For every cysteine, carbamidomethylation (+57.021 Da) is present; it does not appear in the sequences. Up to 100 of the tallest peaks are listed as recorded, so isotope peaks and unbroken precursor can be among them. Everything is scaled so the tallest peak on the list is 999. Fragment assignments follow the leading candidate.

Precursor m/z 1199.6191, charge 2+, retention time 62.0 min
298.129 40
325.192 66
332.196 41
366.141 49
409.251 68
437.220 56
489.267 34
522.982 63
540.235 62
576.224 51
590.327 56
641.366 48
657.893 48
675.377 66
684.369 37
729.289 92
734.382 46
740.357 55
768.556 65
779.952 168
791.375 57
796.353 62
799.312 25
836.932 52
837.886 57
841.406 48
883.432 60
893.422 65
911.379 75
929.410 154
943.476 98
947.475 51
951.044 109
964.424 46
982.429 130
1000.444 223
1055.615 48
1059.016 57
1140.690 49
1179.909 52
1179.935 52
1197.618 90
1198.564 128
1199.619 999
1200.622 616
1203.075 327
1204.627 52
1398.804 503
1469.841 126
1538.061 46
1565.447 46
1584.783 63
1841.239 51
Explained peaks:
y3	332.196
b5	729.289
b7	929.410
b8-H2O	982.429
b8	1000.444
precursor++	1199.619
y13	1398.804
y14	1469.841
Peptide: YEYWSSLAPLPFEIVLSAGQK, probability 60%

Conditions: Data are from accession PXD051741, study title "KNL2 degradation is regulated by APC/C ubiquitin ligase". The sample comes from Arabidopsis thaliana. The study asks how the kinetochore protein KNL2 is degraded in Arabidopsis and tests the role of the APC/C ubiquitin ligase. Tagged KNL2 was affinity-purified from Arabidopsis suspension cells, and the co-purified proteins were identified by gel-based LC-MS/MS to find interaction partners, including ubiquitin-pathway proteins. The peptides come from proteins digested with trypsin. Analysis was carried out on maXis.